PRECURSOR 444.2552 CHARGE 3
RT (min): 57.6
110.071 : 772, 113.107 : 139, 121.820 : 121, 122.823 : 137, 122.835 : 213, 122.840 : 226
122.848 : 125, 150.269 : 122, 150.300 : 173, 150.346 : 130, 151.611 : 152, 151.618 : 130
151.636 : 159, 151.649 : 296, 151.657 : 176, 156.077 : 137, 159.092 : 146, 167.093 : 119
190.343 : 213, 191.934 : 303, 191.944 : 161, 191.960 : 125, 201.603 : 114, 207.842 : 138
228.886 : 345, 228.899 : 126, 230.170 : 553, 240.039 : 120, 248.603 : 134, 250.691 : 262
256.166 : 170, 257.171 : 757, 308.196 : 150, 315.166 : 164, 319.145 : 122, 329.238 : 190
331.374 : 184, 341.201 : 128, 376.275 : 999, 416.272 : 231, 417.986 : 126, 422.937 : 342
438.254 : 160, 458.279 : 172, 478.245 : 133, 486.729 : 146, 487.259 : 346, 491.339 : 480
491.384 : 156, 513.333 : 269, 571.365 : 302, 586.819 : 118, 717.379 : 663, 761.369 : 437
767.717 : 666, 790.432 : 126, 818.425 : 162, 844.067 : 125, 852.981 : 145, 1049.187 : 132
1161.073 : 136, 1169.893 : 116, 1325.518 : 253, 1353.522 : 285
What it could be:
* [TMT6plex]-VSWDTHK[TMT6plex] - 95%
Modified residues: a TMT 6/10/11-plex tag on the N-terminus and a TMT 6/10/11-plex tag on K7
Theoretical neutral mass: 1329.7447 Da
Mass error: -0.7 ppm
Intensity explained: 34%
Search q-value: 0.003
Species: Lacticaseibacillus rhamnosus
Observed mass: 1329.744 Da
Order taken from the database: W3-D4
What each peak is:
y1 376.28
y2 513.33
y2(2+) 257.17
b1 329.24
b2 416.27
b4 717.38
b5 818.43
b6(2+) 478.25
a5 790.43
parent-18(3+) 438.25
H immonium 110.07
W immonium 159.09
cleaved tag 230.17

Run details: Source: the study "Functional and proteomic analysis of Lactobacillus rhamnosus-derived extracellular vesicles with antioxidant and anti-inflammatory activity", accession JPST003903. organism=Lacticaseibacillus rhamnosus. Sample details: strain: BS-Pro-8 (KCTC 15876BP); material: bacterial vesicles (extracellular vesicles and cell-derived vesicles, pooled); method: TMT 6-plex, nano-LC C18, Orbitrap Exploris 480; tmt channels: extracellular vesicles and cell-derived vesicles. The peptides result from digestion with trypsin. Fragmentation mode: HCD.